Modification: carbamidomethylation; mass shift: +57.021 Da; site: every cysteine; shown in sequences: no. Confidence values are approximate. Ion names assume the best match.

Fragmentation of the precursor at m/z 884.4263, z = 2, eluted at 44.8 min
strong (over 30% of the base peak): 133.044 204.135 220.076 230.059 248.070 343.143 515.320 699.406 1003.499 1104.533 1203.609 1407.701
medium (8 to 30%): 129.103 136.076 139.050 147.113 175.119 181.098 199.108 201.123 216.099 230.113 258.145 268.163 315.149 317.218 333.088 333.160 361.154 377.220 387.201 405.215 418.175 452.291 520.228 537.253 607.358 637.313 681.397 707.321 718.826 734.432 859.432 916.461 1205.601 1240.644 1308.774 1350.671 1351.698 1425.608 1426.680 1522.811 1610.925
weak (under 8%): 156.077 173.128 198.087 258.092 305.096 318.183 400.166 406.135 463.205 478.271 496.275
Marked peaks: 1104.53 [y11] | 699.41 [y7] | 515.32 [y5] | 343.14 [b3-H2O] | 248.07 [b2] | 1407.70 [y14] | 1203.61 [y12] | 1003.50 [y10] | 230.06 [b2-H2O] | 133.04 [a1] | 220.08 [a2] | 204.14 [y2] | 361.15 [b3] | 916.46 [y9] | 129.10 [y1-H2O] | 418.18 [b4] | 258.15 [int(SIG)] | 317.22 [y3] | 1350.67 [y13] | 147.11 [y1] | 859.43 [y8] | 201.12 [int(SI)] | 681.40 [y7-H2O] | 181.10 [int(PT-H2O)] | 199.11 [int(PT)] | 333.16 [a3] | 405.22 [int(SIGF)] | 496.28 [int(PSPTL)] | 258.09 [int(CP)] | 400.17 [b4-H2O] | 318.18 [int(IGF)] | 173.13 [int(SI-CO)]
Top candidate: CSIGFVTSGCPSPTLGK
Match confidence: 99%
Not ruled out: -
Bond coverage: 13 of 16

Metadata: Enzymatic digestion was performed using trypsin. Ion dissociation was performed by HCD.